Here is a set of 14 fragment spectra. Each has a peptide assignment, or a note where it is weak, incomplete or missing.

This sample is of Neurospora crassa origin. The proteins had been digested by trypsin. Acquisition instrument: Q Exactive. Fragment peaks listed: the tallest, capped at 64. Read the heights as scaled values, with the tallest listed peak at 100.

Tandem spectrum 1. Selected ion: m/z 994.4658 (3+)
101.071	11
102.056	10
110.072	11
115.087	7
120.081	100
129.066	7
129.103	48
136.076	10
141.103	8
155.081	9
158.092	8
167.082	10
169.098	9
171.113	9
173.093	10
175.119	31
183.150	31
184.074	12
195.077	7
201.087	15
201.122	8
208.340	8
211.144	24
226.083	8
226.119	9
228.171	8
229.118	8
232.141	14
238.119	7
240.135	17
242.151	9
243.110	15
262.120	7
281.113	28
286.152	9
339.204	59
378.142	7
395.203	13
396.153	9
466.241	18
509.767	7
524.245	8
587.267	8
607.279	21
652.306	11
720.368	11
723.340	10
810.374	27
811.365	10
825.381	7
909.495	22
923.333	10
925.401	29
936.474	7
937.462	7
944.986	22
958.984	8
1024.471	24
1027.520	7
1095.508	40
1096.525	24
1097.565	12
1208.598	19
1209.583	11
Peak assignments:
| m/z | ion |
|---|---|
| 101.071 | Q immonium |
| 102.056 | E immonium |
| 136.076 | Y immonium |
| 158.092 | y1-NH3 |
| 175.119 | y1 |
| 226.083 | b2 |
| 232.141 | y2 |
| 339.204 | int(PLQ) |
| 395.203 | y3 |
| 396.153 | b4-H3PO4 |
| 524.245 | y4 |
| 652.306 | y5 |
| 723.340 | y6 |
| 810.374 | y7 |
| 825.381 | b8-H3PO4 |
| 925.401 | y8 |
| 1024.471 | y9 |
| 1095.508 | y10 |
| 1208.598 | y11 |
Ranked matches:
1. [-17.0265]-QNS[+79.9663]TATKEPSVAGTPLQIAVDSAQEYGR, 35%
2. [-17.0265]-QNSTATKEPSVAGT[+79.9663]PLQIAVDSAQEYGR, 20%
3. [-17.0265]-QNST[+79.9663]ATKEPSVAGTPLQIAVDSAQEYGR, 20%
4. [-17.0265]-QNSTAT[+79.9663]KEPSVAGTPLQIAVDSAQEYGR, 15%

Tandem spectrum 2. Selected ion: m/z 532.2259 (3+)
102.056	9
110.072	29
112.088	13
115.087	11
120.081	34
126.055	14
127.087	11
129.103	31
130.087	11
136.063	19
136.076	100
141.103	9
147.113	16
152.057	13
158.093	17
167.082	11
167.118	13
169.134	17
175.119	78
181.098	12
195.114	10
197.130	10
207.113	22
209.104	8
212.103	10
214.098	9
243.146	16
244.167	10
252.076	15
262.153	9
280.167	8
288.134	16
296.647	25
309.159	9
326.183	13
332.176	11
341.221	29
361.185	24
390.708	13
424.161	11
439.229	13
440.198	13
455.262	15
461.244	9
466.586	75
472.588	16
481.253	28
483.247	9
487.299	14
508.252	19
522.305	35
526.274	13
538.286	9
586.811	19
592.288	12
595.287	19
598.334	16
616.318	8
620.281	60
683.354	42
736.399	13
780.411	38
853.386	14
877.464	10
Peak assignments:
| m/z | ion |
|---|---|
| 112.088 | R-NH3 immonium |
| 120.081 | F immonium |
| 136.076 | Y immonium |
| 158.093 | y1-NH3 |
| 175.119 | y1 |
| 181.098 | y3(2+) |
| 361.185 | y3 |
| 481.253 | b5-H3PO4 |
| 508.252 | y4 |
| 595.287 | y5 |
| 853.386 | y9 |
Ranked matches:
1. RGPS[+79.9663]TYGGGSSFADR, 35%
2. RGPSTY[+79.9663]GGGSSFADR, 30%
3. RGPST[+79.9663]YGGGSSFADR, 20%

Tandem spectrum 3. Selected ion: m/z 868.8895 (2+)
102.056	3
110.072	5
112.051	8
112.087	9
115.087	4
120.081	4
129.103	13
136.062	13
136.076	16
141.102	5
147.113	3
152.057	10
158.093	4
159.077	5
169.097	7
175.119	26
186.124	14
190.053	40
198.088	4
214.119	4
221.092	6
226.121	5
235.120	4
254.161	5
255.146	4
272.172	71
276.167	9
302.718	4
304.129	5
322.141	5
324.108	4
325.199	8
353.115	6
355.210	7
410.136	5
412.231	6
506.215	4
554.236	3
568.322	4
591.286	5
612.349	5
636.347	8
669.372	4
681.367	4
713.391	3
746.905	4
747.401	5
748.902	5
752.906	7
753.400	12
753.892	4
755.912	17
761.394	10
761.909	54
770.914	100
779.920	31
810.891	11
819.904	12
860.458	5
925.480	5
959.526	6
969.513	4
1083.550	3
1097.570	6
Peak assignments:
| m/z | ion |
|---|---|
| 112.087 | R-NH3 immonium |
| 158.093 | y1-NH3 |
| 175.119 | y1 |
| 324.108 | b2 |
| 325.199 | b3-H3PO4 |
| 506.215 | b4-H2O |
| 591.286 | y6 |
| 761.394 | y8 |
| 819.904 | precursor-H3PO4(2+) |
| 860.458 | y9 |
| 959.526 | y10 |
Ranked matches:
1. RS[+79.9663]VTSS[+79.9663]VVGLSNGSAR, 40%
2. RS[+79.9663]VT[+79.9663]SSVVGLSNGSAR, 25%
3. RS[+79.9663]VTS[+79.9663]SVVGLSNGSAR, 20%

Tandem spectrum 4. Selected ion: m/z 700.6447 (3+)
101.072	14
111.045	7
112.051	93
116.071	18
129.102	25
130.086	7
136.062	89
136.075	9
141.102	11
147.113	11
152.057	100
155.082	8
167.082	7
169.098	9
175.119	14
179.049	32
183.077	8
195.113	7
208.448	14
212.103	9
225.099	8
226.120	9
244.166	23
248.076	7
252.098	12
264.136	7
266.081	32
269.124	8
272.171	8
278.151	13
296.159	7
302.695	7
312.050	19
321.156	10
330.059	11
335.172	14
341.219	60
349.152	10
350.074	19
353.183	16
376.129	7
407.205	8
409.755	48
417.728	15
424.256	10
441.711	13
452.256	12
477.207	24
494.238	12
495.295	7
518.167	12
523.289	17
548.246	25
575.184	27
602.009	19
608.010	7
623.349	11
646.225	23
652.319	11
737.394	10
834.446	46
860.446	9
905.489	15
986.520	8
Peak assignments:
| m/z | ion |
|---|---|
| 101.072 | Q immonium |
| 129.102 | y1-H2O |
| 130.086 | y1-NH3 |
| 147.113 | y1 |
| 183.077 | b2-H3PO4 |
| 226.120 | int(PAG) |
| 244.166 | y2 |
| 269.124 | int(PNG) |
| 278.151 | int(PPT-H2O) |
| 296.159 | int(PPT) |
| 341.219 | y3 |
| 350.074 | b3-H3PO4 |
| 353.183 | int(PPTG) |
| 417.728 | y8(2+) |
| 452.256 | y4-NH3 |
| 494.238 | int(PNGPQ) |
| 518.167 | b5-H3PO4 |
| 523.289 | int(PPTGVA) |
| 575.184 | b6-H3PO4 |
| 623.349 | y6 |
| 646.225 | b7-H3PO4 |
| 737.394 | y7 |
| 834.446 | y8 |
| 905.489 | y9 |
Ranked matches:
1. [+42.0106]-S[+79.9663]AS[+79.9663]PAGAPPTGVAPNGPQPPK, 99%
Modified residues: acetylation on the N-terminus, phosphorylation on S1 and phosphorylation on S3
Stretches of unproven order: S1-V12, G16-Q18

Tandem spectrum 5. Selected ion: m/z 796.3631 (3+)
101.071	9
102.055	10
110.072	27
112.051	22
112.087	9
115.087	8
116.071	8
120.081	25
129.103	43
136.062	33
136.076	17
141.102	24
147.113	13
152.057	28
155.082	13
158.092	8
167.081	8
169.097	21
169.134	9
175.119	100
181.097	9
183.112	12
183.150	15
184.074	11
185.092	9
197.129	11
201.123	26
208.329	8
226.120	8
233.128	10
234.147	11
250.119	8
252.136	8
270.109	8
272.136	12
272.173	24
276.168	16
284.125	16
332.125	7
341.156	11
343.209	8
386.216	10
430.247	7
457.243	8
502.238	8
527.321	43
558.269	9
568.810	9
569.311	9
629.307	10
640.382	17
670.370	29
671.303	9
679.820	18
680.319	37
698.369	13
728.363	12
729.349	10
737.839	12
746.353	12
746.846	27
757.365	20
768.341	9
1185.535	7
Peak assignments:
| m/z | ion |
|---|---|
| 101.071 | Q immonium |
| 110.072 | H immonium |
| 112.087 | R-NH3 immonium |
| 136.076 | Y immonium |
| 158.092 | y1-NH3 |
| 175.119 | y1 |
| 272.173 | y2 |
| 343.209 | y3 |
| 430.247 | y4 |
| 558.269 | b5 |
| 629.307 | b6 |
| 640.382 | y6 |
| 757.365 | b7 |
Ranked matches:
1. TGVHYAQPYLT[+79.9663]PATS[+79.9663]PLSAPR, 65%
2. TGVHYAQPYLT[+79.9663]PAT[+79.9663]SPLSAPR, 10%
3. TGVHYAQPYLTPAT[+79.9663]S[+79.9663]PLSAPR, 5%

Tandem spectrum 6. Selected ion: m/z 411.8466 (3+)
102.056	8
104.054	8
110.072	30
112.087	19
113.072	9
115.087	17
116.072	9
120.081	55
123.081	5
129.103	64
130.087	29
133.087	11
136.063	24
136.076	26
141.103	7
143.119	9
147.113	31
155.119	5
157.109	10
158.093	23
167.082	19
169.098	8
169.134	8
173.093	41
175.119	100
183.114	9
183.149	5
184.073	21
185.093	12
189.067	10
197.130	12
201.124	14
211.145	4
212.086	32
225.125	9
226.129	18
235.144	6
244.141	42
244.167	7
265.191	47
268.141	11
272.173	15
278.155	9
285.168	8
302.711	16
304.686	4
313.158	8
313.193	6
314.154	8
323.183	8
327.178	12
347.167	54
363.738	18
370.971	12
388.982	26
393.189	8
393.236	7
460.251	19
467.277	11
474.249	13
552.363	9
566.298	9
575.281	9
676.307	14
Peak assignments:
| m/z | ion |
|---|---|
| 112.087 | R-NH3 immonium |
| 120.081 | F immonium |
| 157.109 | y1-H2O |
| 158.093 | y1-NH3 |
| 175.119 | y1 |
| 226.129 | b2-H2O |
| 244.141 | b2 |
| 327.178 | b3-H3PO4 |
| 347.167 | y3 |
| 460.251 | y4 |
| 474.249 | b4-H3PO4 |
| 575.281 | y5 |
| 676.307 | b6-H3PO4 |
Ranked matches:
1. RST[+79.9663]FSDIGDR, 60%
2. RS[+79.9663]TFSDIGDR, 20%
3. RSTFS[+79.9663]DIGDR, 20%

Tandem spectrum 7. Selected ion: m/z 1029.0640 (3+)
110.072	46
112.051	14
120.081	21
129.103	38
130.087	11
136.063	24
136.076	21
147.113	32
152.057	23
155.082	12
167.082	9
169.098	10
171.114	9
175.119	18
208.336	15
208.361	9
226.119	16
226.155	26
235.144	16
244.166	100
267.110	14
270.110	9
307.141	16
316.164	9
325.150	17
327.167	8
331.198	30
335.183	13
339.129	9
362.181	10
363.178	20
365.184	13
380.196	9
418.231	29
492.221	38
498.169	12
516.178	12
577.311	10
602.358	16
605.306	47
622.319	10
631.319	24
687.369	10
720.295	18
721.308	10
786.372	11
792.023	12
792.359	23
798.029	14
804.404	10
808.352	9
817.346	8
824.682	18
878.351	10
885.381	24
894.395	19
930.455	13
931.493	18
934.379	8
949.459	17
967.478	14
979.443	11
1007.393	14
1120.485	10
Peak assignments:
| m/z | ion |
|---|---|
| 110.072 | H immonium |
| 129.103 | y1-H2O |
| 130.087 | y1-NH3 |
| 136.076 | Y immonium |
| 147.113 | y1 |
| 226.119 | int(PGA) |
| 226.155 | y2-H2O |
| 244.166 | y2 |
| 270.110 | b3 |
| 331.198 | y3 |
| 362.181 | int(HEL-H2O) |
| 363.178 | int(PGAH) |
| 380.196 | int(HEL) |
| 418.231 | y4 |
| 492.221 | int(PGAHE) |
| 498.169 | b5-H2O |
| 516.178 | b5 |
| 602.358 | y6 |
| 605.306 | int(PGAHEL) |
| 804.404 | y8 |
| 878.351 | b9 |
| 934.379 | y17-H3PO4(2+) |
| 949.459 | y9-H2O |
| 967.478 | y9 |
| 1007.393 | b10 |
| 1120.485 | b11 |
Ranked matches:
1. [-17.0265]-QGTMDPGAHELPGS[+79.9663]DT[+79.9663]EDHYSDAISSPK, 80%

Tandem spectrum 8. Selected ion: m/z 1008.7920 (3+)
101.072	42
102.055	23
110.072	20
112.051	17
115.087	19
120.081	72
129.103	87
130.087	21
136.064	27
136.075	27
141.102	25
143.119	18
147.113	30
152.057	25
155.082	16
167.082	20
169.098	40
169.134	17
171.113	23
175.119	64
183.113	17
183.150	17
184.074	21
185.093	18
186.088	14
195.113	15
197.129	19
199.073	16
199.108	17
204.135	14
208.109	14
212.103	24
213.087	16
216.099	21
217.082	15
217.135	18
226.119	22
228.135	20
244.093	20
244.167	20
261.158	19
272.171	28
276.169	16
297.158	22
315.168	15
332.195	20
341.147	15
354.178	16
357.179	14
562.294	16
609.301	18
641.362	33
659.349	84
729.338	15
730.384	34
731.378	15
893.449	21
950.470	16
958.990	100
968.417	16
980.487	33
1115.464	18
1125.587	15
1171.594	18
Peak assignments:
| m/z | ion |
|---|---|
| 102.055 | E immonium |
| 136.075 | Y immonium |
| 143.119 | a2 |
| 171.113 | b2 |
| 175.119 | y1 |
| 186.088 | int(GAG) |
| 226.119 | int(APG) |
| 244.167 | a3 |
| 276.169 | y2 |
| 297.158 | int(APGA) |
| 357.179 | y8-NH3(2+) |
| 562.294 | y6 |
| 659.349 | y7 |
| 730.384 | y8 |
| 893.449 | y9 |
| 980.487 | y10 |
Ranked matches:
1. LGTDT[+79.9663]PPVRPVSAYS[+79.9663]LTESYAPGAGTTR, 25%
2. LGTDT[+79.9663]PPVRPVSAYSLT[+79.9663]ESYAPGAGTTR, 20%
3. LGTDT[+79.9663]PPVRPVS[+79.9663]AYSLTESYAPGAGTTR, 15%
4. LGT[+79.9663]DTPPVRPVSAYS[+79.9663]LTESYAPGAGTTR, 5%

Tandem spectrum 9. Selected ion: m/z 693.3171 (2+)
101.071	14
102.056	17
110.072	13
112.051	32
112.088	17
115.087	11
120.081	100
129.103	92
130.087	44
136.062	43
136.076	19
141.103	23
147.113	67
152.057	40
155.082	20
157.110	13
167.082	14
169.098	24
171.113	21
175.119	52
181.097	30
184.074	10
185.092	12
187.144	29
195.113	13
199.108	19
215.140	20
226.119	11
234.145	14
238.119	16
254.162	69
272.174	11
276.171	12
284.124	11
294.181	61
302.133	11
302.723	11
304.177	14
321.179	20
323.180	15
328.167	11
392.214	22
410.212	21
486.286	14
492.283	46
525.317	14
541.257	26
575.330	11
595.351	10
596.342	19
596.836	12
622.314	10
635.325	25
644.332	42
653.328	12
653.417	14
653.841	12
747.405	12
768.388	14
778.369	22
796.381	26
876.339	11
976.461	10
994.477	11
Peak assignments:
| m/z | ion |
|---|---|
| 112.088 | R-NH3 immonium |
| 120.081 | F immonium |
| 129.103 | y1-H2O |
| 130.087 | y1-NH3 |
| 147.113 | y1 |
| 254.162 | b2 |
| 276.171 | y2-H2O |
| 294.181 | y2 |
| 323.180 | b3-H3PO4 |
| 410.212 | b4-H3PO4 |
| 492.283 | y4 |
| 541.257 | b5-H3PO4 |
| 644.332 | precursor-H3PO4(2+) |
| 747.405 | y7 |
| 796.381 | b8-H3PO4 |
| 876.339 | b8-H2O |
| 994.477 | b10-H3PO4 |
Ranked matches:
1. RPS[+79.9663]SMPGTPTFK, 60%
2. RPSS[+79.9663]MPGTPTFK, 35%

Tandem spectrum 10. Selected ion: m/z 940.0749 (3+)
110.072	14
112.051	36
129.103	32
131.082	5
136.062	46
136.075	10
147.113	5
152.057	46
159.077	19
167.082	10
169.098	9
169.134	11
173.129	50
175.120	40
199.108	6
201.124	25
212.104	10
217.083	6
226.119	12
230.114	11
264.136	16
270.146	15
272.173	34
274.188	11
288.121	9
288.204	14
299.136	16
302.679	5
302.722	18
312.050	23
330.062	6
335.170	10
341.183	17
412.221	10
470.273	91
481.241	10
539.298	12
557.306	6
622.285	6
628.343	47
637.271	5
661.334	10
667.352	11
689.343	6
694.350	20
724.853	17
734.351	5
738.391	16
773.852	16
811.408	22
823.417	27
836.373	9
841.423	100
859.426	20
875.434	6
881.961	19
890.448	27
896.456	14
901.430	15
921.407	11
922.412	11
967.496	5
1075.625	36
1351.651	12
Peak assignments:
| m/z | ion |
|---|---|
| 173.129 | a2 |
| 175.120 | y1 |
| 201.124 | b2 |
| 212.104 | int(AAS-H2O) |
| 230.114 | int(AAS) |
| 270.146 | b3-H3PO4 |
| 288.121 | int(SAE) |
| 341.183 | b4-H3PO4 |
| 412.221 | b5-H3PO4 |
| 470.273 | y4 |
| 539.298 | y5-H3PO4 |
| 637.271 | y5 |
| 667.352 | y6-H3PO4 |
| 724.853 | y15-H3PO4(2+) |
| 738.391 | y7-H3PO4 |
| 773.852 | y15(2+) |
| 836.373 | y7 |
| 875.434 | y18-H3PO4(2+) |
| 896.456 | y9-H3PO4 |
| 967.496 | y10-H3PO4 |
| 1351.651 | y14-H3PO4 |
Ranked matches:
1. SIS[+79.9663]AASAESSTISPPASEASAAQS[+79.9663]PPTR, 70%
2. S[+79.9663]ISAASAESSTISPPASEASAAQS[+79.9663]PPTR, 15%

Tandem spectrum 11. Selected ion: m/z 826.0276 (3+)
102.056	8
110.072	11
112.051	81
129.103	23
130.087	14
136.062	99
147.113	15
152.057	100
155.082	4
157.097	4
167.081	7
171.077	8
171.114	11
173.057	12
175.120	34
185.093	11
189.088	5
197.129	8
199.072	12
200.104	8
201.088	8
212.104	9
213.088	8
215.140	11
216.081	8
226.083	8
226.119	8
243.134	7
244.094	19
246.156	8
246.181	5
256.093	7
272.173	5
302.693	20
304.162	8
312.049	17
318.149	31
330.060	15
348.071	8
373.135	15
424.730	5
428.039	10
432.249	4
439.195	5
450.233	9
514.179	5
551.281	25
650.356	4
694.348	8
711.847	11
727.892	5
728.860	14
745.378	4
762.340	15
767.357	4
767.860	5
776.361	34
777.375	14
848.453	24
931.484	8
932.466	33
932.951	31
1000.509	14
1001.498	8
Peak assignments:
| m/z | ion |
|---|---|
| 102.056 | E immonium |
| 173.057 | b2 |
| 175.120 | y1 |
| 226.083 | b3-H2O |
| 244.094 | b3 |
| 373.135 | b4 |
| 424.730 | y8(2+) |
| 450.233 | y4 |
| 551.281 | y5 |
| 650.356 | y6 |
| 848.453 | y8 |
| 931.484 | y9-H3PO4 |
Ranked matches:
1. DGAEIETSTPGGSGTST[+79.9663]PTVTSSTR, 60%
2. DGAEIETST[+79.9663]PGGSGTSTPTVTSSTR, 10%
3. DGAEIETSTPGGSGTS[+79.9663]TPTVTSSTR, 10%

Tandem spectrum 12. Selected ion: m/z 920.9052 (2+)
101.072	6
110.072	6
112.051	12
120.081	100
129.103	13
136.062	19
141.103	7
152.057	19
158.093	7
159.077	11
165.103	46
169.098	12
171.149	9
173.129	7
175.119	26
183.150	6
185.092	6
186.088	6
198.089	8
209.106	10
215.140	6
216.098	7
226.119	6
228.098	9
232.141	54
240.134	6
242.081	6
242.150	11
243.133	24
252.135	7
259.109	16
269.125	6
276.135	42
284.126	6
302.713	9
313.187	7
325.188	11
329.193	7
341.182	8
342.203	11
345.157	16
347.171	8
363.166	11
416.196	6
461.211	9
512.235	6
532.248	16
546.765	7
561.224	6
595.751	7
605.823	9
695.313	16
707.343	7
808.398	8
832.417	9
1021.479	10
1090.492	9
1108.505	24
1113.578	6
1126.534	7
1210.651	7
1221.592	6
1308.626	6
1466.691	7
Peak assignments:
| m/z | ion |
|---|---|
| 101.072 | Q immonium |
| 120.081 | F immonium |
| 158.093 | y1-NH3 |
| 159.077 | int(SA) |
| 175.119 | y1 |
| 186.088 | int(AN) |
| 198.089 | int(QS-H2O) |
| 216.098 | int(QS) |
| 232.141 | y2 |
| 259.109 | b2-NH3 |
| 276.135 | b2 |
| 345.157 | b3-H2O |
| 347.171 | y3 |
| 363.166 | b3 |
| 416.196 | b4-H2O |
| 461.211 | y4 |
| 532.248 | y5 |
| 695.313 | y6 |
| 808.398 | y7 |
| 1021.479 | y10-H2O |
| 1108.505 | y11-H2O |
| 1221.592 | y12-H2O |
| 1308.626 | y13-H3PO4 |
| 1466.691 | y15-H3PO4 |
Ranked matches:
1. FQSAS[+79.9663]ISGSSIYANDGR via the M+1 peak, 90%
Modified residues: phosphorylation on S5
Stretches of unproven order: F1-Q2, A4-S10

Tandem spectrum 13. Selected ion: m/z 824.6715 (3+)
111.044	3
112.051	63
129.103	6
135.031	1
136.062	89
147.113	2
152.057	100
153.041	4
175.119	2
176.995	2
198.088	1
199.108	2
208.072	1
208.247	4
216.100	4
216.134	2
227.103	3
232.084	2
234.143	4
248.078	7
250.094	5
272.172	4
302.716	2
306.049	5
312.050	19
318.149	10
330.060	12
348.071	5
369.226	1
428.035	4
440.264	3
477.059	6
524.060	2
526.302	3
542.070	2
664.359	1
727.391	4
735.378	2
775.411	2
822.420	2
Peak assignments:
| m/z | ion |
|---|---|
| 129.103 | y1-H2O |
| 147.113 | y1 |
| 199.108 | b2-NH3 |
| 216.134 | b2 |
| 234.143 | y2 |
| 526.302 | b5-H3PO4 |
| 664.359 | y6 |
| 735.378 | y7 |
| 822.420 | y8 |
Ranked matches:
1. SKS[+79.9663]QIPESSDGESS[+79.9663]ASATETVSK, 20%
2. SKS[+79.9663]QIPESSDGES[+79.9663]SASATETVSK, 15%
3. S[+79.9663]KSQIPESSDGESS[+79.9663]ASATETVSK, 10%
4. S[+79.9663]KSQIPESSDGES[+79.9663]SASATETVSK, 10%

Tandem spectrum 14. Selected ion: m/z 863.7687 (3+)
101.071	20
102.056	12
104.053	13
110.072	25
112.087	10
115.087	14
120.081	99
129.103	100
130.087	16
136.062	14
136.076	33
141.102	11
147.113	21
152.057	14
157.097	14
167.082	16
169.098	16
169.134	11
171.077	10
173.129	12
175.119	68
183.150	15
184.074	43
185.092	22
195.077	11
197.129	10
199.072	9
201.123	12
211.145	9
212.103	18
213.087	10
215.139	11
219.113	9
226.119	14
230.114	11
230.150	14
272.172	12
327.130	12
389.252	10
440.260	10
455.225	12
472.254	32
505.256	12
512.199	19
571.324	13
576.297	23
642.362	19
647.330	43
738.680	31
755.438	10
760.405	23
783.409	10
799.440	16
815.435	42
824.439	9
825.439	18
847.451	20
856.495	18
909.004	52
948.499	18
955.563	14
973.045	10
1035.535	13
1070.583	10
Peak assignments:
| m/z | ion |
|---|---|
| 101.071 | a1 |
| 102.056 | E immonium |
| 112.087 | R-NH3 immonium |
| 175.119 | y1 |
| 212.103 | b2-H2O |
| 213.087 | b2-NH3 |
| 230.114 | b2 |
| 327.130 | b3-H2O |
| 455.225 | y4-NH3 |
| 472.254 | y4 |
| 571.324 | y5 |
| 642.362 | y6 |
| 755.438 | y7 |
| 856.495 | y8 |
| 909.004 | y17-H3PO4(2+) |
| 955.563 | y9 |
| 973.045 | y18-H3PO4(2+) |
| 1070.583 | y10 |
Ranked matches:
1. QTDTTKPPRLS[+79.9663]VDDVTLAVPAER, 98%
Modified residues: phosphorylation on S11
Stretches of unproven order: Q1-T2, D3-D13, P20-E22